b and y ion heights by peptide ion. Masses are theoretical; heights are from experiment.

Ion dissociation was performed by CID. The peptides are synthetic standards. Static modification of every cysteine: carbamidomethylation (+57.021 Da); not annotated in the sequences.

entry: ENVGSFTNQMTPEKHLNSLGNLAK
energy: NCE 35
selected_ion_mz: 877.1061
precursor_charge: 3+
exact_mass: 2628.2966
mz: [331.234, 343.161, 445.277, 465.274, 487.215, 502.298, 533.804, 597.851, 615.382, 634.283, 662.373, 702.414, 710.899, 735.331, 761.423, 782.359, 816.457, 826.943, 849.374, 850.888, 890.972, 907.431, 929.541, 947.994, 964.452, 977.432, 998.518, 1007.968, 1064.510, 1066.600, 1072.052, 1093.021, 1108.473, 1115.568, 1144.079, 1150.042, 1193.613, 1194.695, 1206.584, 1209.521, 1242.103, 1250.634, 1420.791, 1435.616]
intensity: [1, 2, 2, 1, 2, 4, 4, 17, 4, 2, 2, 7, 43, 3, 24, 2, 14, 14, 19, 11, 3, 5, 10, 24, 3, 2, 43, 2, 6, 7, 50, 3, 2, 27, 100, 3, 25, 16, 2, 4, 8, 3, 3, 2]
annotation: ["y3", "b3", "y4", "y9++", "b5", "y5", "y10++", "y11++", "y6", "b6", "y12++", "y7", "y13++", "b7", "y14++", "b14++", "y8", "y15++", "b8", "b15++", "y16++", "b16++", "y9", "y17++", "b17++", "b9", "y18++", "b18++", "b19++", "y10", "y19++", "b20++", "b10", "y20++", "y21++", "b21++", "y22++", "y11", "b22++", "b11", "b23++", "y23++", "y13", "b13"]

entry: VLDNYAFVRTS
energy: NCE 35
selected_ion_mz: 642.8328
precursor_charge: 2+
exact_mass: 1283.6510
mz: [363.199, 462.267, 479.243, 539.788, 590.311, 605.293, 609.336, 676.330, 680.373, 823.398, 843.436, 922.467, 957.479, 1072.506, 1078.568]
intensity: [100, 45, 18, 36, 45, 36, 64, 18, 73, 18, 18, 45, 55, 45, 27]
annotation: ["y3", "y4", "y8++", "b9++", "b10++", "b5", "y5", "b6", "y6", "b7", "y7", "b8", "y8", "y9", "b9"]

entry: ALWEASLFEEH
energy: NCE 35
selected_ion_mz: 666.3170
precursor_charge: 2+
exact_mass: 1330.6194
mz: [285.119, 371.208, 414.162, 416.695, 481.217, 500.250, 561.230, 571.287, 574.256, 658.320, 674.314, 761.346, 771.404, 832.384, 918.472, 961.426, 1047.515, 1147.505, 1176.557]
intensity: [4, 10, 32, 2, 6, 27, 67, 33, 100, 46, 16, 57, 17, 54, 19, 34, 7, 19, 3]
annotation: ["y2", "b3", "y3", "y7++", "y8++", "b4", "y4", "b5", "y9++", "b6", "y5", "y6", "b7", "y7", "b8", "y8", "b9", "y9", "b10"]

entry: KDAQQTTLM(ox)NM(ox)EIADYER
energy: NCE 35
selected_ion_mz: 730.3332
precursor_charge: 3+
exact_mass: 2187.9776
mz: [244.129, 286.145, 304.162, 315.166, 336.669, 383.690, 387.193, 443.225, 448.211, 467.225, 517.253, 521.729, 571.283, 574.274, 578.751, 582.252, 647.792, 652.268, 653.289, 672.331, 708.810, 712.313, 766.373, 768.855, 773.379, 804.374, 809.858, 861.887, 873.887, 886.463, 895.416, 937.917, 943.419, 973.435, 1007.940, 1030.949, 1033.498, 1042.451, 1147.541, 1156.494, 1303.529]
intensity: [3, 1, 5, 3, 2, 2, 3, 9, 2, 20, 9, 7, 18, 11, 15, 32, 35, 33, 100, 16, 68, 77, 35, 42, 13, 13, 21, 17, 9, 24, 32, 6, 9, 3, 4, 3, 14, 6, 4, 11, 5]
annotation: ["b2", "b5++", "y2", "b3", "b6++", "y6++", "b7++", "b4", "y7++", "y3", "b9++", "y8++", "b5", "b10++", "y9++", "y4", "b11++", "y10++", "y5", "b6", "y11++", "b12++", "y6", "b13++", "b7", "b14++", "y13++", "b15++", "y14++", "b8", "y7", "y15++", "b16++", "y16++", "b17++", "y17++", "b9", "y8", "b10", "y9", "y10"]

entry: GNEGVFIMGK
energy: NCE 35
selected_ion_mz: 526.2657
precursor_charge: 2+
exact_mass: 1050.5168
mz: [172.072, 204.134, 298.167, 301.114, 335.175, 347.701, 358.136, 376.212, 448.259, 457.204, 497.755, 595.327, 604.273, 694.396, 717.357, 751.417, 848.397, 880.460, 905.419]
intensity: [10, 14, 3, 17, 31, 2, 6, 1, 23, 27, 17, 100, 10, 14, 13, 52, 12, 24, 13]
annotation: ["b2", "y2", "y5++", "b3", "y3", "y6++", "b4", "y7++", "y4", "b5", "y9++", "y5", "b6", "y6", "b7", "y7", "b8", "y8", "b9"]

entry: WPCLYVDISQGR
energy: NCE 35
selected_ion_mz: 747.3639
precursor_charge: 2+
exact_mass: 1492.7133
mz: [232.140, 284.139, 360.199, 444.170, 447.231, 469.241, 557.254, 560.315, 605.798, 654.324, 675.342, 720.317, 774.410, 819.386, 934.413, 937.474, 1047.497, 1050.558, 1134.529, 1210.589, 1262.587, 1307.641]
intensity: [3, 5, 7, 11, 36, 2, 15, 58, 10, 76, 67, 15, 74, 13, 31, 100, 6, 52, 1, 43, 1, 15]
annotation: ["y2", "b2", "y3", "b3", "y4", "y8++", "b4", "y5", "y10++", "y11++", "y6", "b5", "y7", "b6", "b7", "y8", "b8", "y9", "b9", "y10", "b10", "y11"]

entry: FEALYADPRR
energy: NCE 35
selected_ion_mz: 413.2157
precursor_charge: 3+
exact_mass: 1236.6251
mz: [175.119, 214.640, 272.154, 277.118, 348.155, 389.204, 428.273, 445.746, 461.239, 481.264, 545.786, 810.367]
intensity: [3, 46, 1, 14, 3, 6, 3, 9, 1, 100, 7, 9]
annotation: ["y1", "y3++", "y4++", "b2", "b3", "y6++", "y3", "y7++", "b4", "y8++", "y9++", "b7"]

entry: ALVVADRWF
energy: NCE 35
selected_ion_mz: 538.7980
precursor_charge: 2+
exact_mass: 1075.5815
mz: [166.086, 185.128, 284.197, 352.166, 383.265, 397.203, 446.737, 454.302, 456.259, 503.279, 508.267, 569.329, 623.294, 694.331, 725.430, 793.399, 892.468, 911.510]
intensity: [13, 21, 46, 15, 33, 2, 41, 29, 33, 3, 7, 4, 57, 100, 32, 89, 41, 68]
annotation: ["y1", "b2", "b3", "y2", "b4", "y6++", "y7++", "b5", "b8++", "y8++", "y3", "b6", "y4", "y5", "b7", "y6", "y7", "b8"]

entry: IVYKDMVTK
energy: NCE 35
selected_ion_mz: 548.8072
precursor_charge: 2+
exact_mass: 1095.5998
mz: [213.160, 248.160, 310.176, 347.229, 361.199, 376.223, 442.731, 475.754, 478.269, 492.265, 504.318, 593.296, 619.345, 721.391, 750.385, 849.454, 884.455, 950.502, 983.523]
intensity: [19, 6, 10, 3, 2, 6, 88, 3, 32, 42, 4, 22, 12, 20, 8, 8, 100, 10, 4]
annotation: ["b2", "y2", "b5++", "y3", "y6++", "b3", "y7++", "b8++", "y4", "y8++", "b4", "y5", "b5", "y6", "b6", "b7", "y7", "b8", "y8"]

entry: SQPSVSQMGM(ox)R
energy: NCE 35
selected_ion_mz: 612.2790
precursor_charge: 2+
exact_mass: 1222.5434
mz: [216.098, 379.176, 499.251, 504.734, 510.216, 586.283, 638.275, 725.307, 824.375, 845.382, 1008.460]
intensity: [6, 2, 2, 100, 2, 2, 1, 8, 1, 2, 32]
annotation: ["b2", "y3", "b5", "y9++", "y4", "b6", "y5", "y6", "y7", "b8", "y9"]

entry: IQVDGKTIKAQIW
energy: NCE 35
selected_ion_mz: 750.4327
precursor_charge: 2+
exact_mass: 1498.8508
mz: [242.150, 318.181, 341.218, 428.250, 430.255, 446.240, 456.245, 492.298, 494.303, 513.267, 517.277, 522.814, 527.816, 580.327, 591.846, 629.861, 641.362, 645.372, 648.388, 693.891, 742.409, 758.456, 855.493, 859.504, 983.588, 987.599, 1044.620, 1054.625, 1159.647, 1182.684, 1258.715, 1295.768]
intensity: [25, 15, 10, 4, 1, 2, 13, 2, 1, 6, 4, 7, 7, 4, 18, 36, 14, 26, 50, 21, 9, 7, 35, 30, 18, 8, 31, 100, 21, 27, 29, 4]
annotation: ["b2", "y2", "b3", "b8++", "y7++", "y3", "b4", "b9++", "y8++", "b5", "y4", "y9++", "b10++", "y10++", "b11++", "y11++", "b6", "y5", "b12++", "y12++", "b7", "y6", "b8", "y7", "b9", "y8", "y9", "b10", "y10", "b11", "y11", "b12"]

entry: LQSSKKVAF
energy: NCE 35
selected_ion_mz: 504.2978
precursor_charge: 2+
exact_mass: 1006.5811
mz: [166.086, 237.123, 242.150, 329.182, 340.211, 383.727, 386.240, 416.214, 421.758, 447.756, 464.287, 592.382, 672.404, 679.414, 766.446, 771.472, 842.509]
intensity: [33, 23, 46, 6, 2, 8, 8, 6, 81, 21, 23, 10, 12, 15, 100, 21, 23]
annotation: ["y1", "y2", "b2", "b3", "y6++", "y7++", "b7++", "b4", "b8++", "y8++", "y4", "y5", "b6", "y6", "y7", "b7", "b8"]

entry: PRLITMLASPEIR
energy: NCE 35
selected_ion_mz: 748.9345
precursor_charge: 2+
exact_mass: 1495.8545
mz: [254.161, 288.203, 336.687, 367.245, 393.229, 413.254, 417.246, 448.773, 458.750, 480.329, 492.289, 509.273, 514.298, 565.816, 581.377, 601.330, 605.337, 622.358, 661.879, 672.367, 700.408, 712.417, 785.452, 825.502, 896.539, 916.492, 983.571, 1017.540, 1080.623, 1130.624, 1209.666, 1243.708, 1322.750]
intensity: [6, 46, 1, 2, 2, 3, 3, 1, 2, 5, 4, 2, 8, 4, 4, 15, 7, 4, 5, 13, 10, 15, 10, 9, 12, 11, 15, 20, 2, 11, 100, 27, 17]
annotation: ["b2", "y2", "y6++", "b3", "y7++", "b7++", "y3", "b8++", "y8++", "b4", "b9++", "y9++", "y4", "y10++", "b5", "y5", "b11++", "y11++", "b12++", "y6", "y12++", "b6", "y7", "b7", "b8", "y8", "b9", "y9", "b10", "y10", "b11", "y11", "b12"]